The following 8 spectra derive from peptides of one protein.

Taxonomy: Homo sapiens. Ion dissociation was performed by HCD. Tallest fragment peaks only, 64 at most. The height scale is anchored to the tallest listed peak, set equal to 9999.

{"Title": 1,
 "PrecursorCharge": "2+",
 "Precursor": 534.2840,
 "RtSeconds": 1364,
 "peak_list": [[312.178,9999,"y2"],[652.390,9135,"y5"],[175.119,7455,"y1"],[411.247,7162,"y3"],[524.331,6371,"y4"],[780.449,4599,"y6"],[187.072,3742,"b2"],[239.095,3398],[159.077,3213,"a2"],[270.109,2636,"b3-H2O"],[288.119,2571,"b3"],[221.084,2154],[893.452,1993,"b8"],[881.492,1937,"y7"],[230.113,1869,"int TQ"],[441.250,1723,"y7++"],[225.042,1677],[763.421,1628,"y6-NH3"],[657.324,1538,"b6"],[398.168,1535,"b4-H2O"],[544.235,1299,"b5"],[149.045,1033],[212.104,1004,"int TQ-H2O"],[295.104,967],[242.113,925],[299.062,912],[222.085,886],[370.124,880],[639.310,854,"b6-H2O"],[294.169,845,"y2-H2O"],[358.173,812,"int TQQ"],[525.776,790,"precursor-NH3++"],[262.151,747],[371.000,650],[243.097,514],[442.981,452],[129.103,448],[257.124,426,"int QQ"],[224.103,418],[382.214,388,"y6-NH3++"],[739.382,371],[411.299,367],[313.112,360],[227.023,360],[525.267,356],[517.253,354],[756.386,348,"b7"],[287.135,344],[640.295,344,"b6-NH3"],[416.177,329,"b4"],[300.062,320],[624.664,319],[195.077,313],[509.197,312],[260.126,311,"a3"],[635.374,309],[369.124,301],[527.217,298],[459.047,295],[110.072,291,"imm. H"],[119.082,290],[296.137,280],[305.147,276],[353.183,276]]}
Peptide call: DATQQLVHR, 99%

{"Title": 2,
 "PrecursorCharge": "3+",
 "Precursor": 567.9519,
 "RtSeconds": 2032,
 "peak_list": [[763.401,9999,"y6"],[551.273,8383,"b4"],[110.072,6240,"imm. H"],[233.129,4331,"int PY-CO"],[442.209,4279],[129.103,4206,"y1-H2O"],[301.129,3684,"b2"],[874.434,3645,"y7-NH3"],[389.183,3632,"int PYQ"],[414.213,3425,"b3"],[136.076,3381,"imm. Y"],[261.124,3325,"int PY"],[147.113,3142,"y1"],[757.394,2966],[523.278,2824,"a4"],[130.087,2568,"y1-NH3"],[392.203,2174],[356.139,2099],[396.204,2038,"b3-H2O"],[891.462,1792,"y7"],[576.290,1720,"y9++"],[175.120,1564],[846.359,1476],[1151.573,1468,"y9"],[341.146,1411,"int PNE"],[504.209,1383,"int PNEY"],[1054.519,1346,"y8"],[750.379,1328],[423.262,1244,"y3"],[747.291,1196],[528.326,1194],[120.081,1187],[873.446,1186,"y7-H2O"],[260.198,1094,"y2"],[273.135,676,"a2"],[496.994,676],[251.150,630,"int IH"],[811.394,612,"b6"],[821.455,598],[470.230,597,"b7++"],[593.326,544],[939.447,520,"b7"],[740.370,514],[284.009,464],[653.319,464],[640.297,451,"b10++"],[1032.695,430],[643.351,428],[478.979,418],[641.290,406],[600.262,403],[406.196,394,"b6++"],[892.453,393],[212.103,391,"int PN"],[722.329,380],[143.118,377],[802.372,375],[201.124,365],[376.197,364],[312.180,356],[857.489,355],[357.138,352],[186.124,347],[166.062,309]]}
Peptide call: HYIHPYQPNEYLK, 99%

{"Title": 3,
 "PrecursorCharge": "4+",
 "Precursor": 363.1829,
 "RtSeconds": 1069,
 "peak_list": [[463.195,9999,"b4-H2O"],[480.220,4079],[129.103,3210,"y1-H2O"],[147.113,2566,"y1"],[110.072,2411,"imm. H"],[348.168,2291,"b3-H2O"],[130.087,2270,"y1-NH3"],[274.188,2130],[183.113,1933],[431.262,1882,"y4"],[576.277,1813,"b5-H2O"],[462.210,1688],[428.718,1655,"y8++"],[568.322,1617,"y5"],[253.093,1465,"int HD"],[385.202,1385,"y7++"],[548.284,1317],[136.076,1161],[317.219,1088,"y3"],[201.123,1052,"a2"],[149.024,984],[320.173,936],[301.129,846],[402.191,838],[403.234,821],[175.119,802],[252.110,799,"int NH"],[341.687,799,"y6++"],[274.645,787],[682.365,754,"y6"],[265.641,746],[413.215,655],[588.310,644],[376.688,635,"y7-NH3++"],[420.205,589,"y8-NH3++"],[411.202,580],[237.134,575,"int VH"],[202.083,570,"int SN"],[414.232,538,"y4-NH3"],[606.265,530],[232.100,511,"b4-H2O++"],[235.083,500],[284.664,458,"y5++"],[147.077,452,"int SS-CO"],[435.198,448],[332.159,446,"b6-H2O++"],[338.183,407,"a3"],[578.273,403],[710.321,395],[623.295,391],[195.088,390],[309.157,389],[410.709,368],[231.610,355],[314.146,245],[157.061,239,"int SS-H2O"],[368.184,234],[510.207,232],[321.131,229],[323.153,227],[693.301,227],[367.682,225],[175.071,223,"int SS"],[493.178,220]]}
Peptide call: EVHDISSNHNGLK, 99%

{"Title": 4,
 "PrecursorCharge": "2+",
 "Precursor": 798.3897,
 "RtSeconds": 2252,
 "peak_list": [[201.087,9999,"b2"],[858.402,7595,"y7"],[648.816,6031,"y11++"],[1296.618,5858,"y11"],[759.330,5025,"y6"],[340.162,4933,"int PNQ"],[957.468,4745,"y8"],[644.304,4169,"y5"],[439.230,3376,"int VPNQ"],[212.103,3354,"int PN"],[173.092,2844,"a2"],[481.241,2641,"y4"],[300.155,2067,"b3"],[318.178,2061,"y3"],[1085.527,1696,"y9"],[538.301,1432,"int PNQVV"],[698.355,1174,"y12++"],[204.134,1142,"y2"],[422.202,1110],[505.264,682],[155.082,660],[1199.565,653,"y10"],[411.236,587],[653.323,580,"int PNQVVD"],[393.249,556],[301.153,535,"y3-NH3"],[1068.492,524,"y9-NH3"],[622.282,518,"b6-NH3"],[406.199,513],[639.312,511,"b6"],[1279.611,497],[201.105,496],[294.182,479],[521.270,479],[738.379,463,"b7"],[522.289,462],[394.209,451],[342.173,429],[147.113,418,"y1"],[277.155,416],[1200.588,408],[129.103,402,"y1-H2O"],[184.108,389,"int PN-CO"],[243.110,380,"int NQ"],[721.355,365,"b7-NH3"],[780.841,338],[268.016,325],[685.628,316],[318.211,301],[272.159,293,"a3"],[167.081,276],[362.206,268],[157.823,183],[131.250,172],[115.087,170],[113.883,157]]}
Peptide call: AEVPNQVVDYYNGK, 99%

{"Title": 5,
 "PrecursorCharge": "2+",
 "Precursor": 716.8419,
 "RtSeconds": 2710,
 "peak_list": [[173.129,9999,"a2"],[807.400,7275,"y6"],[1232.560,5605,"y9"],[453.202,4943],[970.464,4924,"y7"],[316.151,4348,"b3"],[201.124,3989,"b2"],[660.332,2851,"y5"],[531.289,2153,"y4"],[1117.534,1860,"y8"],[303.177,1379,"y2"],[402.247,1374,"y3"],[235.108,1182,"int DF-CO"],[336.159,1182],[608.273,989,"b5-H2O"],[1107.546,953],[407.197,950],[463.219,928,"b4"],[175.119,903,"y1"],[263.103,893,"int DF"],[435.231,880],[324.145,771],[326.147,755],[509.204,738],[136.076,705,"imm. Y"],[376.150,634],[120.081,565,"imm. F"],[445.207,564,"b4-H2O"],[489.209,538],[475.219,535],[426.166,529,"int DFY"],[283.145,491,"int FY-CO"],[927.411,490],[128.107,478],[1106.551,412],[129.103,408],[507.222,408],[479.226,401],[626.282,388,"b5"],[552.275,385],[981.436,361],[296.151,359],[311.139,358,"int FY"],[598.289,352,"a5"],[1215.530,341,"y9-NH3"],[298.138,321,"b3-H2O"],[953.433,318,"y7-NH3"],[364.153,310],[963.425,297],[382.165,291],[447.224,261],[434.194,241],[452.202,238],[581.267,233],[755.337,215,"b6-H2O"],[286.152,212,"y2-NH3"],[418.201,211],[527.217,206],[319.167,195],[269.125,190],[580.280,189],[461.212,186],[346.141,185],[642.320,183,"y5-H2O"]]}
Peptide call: TVDFYFEEVQR, 99%

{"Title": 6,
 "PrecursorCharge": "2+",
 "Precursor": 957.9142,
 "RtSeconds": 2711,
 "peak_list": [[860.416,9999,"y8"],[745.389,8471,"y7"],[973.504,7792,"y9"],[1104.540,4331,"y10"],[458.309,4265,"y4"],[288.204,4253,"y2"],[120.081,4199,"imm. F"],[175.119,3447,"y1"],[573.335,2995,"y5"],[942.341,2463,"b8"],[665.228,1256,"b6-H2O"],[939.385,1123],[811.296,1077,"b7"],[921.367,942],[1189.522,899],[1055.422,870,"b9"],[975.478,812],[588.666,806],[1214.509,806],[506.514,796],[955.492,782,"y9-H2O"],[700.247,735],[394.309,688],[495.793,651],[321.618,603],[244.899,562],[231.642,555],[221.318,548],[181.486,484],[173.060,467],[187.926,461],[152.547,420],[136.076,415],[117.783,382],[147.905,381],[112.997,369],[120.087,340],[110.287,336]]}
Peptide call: ADFSDM(+15.99)QMLDGDDGILR, 99%

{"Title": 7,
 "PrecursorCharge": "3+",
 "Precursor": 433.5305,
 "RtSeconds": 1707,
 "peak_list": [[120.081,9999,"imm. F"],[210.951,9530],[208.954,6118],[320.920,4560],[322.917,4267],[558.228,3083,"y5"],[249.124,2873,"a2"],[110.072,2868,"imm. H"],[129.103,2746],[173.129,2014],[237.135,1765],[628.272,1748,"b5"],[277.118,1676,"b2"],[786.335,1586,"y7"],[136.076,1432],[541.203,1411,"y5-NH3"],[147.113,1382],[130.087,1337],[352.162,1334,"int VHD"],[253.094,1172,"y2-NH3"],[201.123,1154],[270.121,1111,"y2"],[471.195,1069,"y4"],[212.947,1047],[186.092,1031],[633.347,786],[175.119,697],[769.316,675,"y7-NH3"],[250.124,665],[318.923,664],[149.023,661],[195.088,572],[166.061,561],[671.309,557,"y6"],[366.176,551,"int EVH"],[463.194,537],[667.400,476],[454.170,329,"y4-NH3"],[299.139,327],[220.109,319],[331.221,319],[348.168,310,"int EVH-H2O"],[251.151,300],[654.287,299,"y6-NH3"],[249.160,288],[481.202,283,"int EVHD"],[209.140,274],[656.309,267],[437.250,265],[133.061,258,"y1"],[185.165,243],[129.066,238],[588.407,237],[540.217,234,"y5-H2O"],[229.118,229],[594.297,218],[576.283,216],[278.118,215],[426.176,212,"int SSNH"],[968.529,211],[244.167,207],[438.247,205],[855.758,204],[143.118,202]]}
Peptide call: FEVHDISSNHN, 99%

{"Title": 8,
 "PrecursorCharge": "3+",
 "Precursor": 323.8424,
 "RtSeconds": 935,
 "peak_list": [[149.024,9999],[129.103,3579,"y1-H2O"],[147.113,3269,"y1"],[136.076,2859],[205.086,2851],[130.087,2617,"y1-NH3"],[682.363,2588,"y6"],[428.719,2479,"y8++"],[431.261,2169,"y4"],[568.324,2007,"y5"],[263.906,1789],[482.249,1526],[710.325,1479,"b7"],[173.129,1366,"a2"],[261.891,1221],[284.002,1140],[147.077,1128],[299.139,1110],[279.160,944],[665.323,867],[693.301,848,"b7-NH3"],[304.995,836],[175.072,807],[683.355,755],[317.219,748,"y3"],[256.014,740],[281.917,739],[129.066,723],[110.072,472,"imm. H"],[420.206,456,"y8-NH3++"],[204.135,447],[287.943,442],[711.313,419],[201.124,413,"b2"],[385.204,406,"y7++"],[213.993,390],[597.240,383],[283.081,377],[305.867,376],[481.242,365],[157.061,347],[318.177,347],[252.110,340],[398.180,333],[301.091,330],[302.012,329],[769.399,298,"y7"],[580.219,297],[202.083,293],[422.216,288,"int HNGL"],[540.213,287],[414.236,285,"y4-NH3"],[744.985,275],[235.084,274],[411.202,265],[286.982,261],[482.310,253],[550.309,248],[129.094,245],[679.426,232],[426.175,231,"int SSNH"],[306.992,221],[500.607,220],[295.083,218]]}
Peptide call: ISSNHNGLK, 99%

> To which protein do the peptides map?
Copine-4 (CPNE4, Q96A23).

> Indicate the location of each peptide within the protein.
TVDFYFEEVQR (80-90), FEVHDISSNHN (93-103), EVHDISSNHNGLK (94-106), ISSNHNGLK (98-106), DATQQLVHR (187-195), HYIHPYQPNEYLK (328-340), ADFSDMQMLDGDDGILR (475-491), AEVPNQVVDYYNGK (525-538).

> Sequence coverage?
The peptides cover 78 of the 557 residues, i.e. 14%.